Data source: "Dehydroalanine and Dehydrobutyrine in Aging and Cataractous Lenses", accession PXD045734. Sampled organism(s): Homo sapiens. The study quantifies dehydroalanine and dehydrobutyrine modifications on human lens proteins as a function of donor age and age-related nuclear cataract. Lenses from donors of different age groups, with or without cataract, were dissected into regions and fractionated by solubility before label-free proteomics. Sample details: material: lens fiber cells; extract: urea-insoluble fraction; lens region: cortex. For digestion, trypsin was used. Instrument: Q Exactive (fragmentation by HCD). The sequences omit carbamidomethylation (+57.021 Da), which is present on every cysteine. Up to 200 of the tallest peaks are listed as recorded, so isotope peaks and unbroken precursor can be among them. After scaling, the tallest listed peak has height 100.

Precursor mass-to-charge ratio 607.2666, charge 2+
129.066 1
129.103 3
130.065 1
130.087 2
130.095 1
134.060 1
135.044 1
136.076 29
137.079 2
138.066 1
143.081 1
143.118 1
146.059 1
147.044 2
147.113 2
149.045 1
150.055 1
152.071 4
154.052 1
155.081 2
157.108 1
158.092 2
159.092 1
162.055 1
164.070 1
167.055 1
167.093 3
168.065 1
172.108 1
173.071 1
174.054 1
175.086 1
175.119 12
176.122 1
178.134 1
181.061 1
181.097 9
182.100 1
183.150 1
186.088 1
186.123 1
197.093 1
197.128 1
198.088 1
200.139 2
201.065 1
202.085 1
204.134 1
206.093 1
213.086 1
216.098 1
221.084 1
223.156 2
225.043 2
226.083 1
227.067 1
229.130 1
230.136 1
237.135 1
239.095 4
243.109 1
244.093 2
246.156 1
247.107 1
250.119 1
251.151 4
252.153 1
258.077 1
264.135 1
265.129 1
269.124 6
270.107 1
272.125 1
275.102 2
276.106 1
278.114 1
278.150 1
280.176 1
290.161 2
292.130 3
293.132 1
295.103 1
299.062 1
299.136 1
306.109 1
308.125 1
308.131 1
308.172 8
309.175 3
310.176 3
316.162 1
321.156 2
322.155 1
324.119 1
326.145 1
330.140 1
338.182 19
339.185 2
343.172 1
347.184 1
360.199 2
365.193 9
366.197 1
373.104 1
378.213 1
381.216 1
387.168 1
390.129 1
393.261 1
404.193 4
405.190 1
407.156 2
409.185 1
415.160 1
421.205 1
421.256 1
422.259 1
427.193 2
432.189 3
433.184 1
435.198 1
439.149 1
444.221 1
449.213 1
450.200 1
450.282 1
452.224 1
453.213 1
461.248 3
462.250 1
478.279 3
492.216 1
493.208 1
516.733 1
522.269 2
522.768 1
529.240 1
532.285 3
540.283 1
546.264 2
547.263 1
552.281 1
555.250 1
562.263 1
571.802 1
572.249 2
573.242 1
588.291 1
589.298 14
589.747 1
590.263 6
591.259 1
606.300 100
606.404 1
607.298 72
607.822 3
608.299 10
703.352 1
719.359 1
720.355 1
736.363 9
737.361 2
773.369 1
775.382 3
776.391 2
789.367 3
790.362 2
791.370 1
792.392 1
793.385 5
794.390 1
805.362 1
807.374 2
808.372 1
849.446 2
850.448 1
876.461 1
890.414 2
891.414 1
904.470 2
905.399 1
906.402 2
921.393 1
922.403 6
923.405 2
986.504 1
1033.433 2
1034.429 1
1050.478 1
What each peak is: 175.119 y1; 246.156 y2; 360.199 y3; 461.248 y4; 532.285 y5; 589.298 y6; 807.374 y7; 404.193 y7++; 922.403 y8; 292.130 b2; 407.156 b3; 157.108 y1-H2O; 158.092 y1-NH3; 229.130 y2-NH3; 343.172 y3-NH3; 444.221 y4-NH3; 789.367 y7-H2O; 1033.433 y9-NH3; 516.733 y9-H2O++; 275.102 b2-NH3; 390.129 b3-NH3; 264.135 a2; 136.076 Imm-Y; 159.092 Imm-W; 137.079 Imm-Y iso1; 176.122 y1 iso1; 276.106 b2-NH3 iso1; 293.132 b2 iso1; 462.250 y4 iso1; 808.372 y7 iso1; 923.405 y8 iso1; 1034.429 y9-NH3 iso1
Interpretation: YQDW[Dioxidation]GATNAR, probability 90%
Precursor mass error: +2.2 ppm; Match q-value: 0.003; Species: Homo sapiens; Precursor neutral mass: 1212.519 Da